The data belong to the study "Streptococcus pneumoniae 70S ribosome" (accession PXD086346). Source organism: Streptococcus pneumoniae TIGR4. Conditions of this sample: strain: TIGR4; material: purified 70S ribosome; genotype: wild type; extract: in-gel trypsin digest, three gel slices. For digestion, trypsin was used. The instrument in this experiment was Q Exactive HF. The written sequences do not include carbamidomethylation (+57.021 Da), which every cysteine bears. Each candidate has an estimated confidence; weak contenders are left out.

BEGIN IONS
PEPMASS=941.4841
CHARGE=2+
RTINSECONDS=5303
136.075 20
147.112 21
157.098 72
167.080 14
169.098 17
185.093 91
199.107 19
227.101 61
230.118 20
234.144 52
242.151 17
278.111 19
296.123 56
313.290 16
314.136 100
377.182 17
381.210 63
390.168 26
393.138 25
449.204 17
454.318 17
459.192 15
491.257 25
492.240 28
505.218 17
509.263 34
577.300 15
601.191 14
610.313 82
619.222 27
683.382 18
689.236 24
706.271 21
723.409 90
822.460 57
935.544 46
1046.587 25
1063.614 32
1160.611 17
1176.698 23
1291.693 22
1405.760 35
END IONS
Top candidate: SPEYNDLQLVLTQFSK
Probability: 99%
Chemical formula: C85H132N20O28
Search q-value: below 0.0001
Protein: Protein DltD (dltD, A0A0H2US53)
Fragment annotation:
* 314.136 = b3
* 185.093 = b2
* 723.409 = y6
* 610.313 = y5
* 157.098 = a2
* 381.210 = y3
* 227.101 = internal-PE
* 822.460 = y7
* 296.123 = b3-H2O
* 234.144 = y2
* 935.544 = y8
* 1405.760 = y12
* 509.263 = y4
* 1063.614 = y9
* 492.240 = y4-NH3
* 1046.587 = y9-NH3
* 393.138 = internal-YND
* 491.257 = y4-H2O
* 689.236 = b6-NH3
* 1176.698 = y10
* 706.271 = b6
* 147.112 = y1
* 136.075 = immonium Y
* 199.107 = internal-PE-CO
* 278.111 = internal-YN
* 242.151 = internal-LQ
* 377.182 = internal-TQF
* 459.192 = b4-H2O
* 167.080 = b2-H2O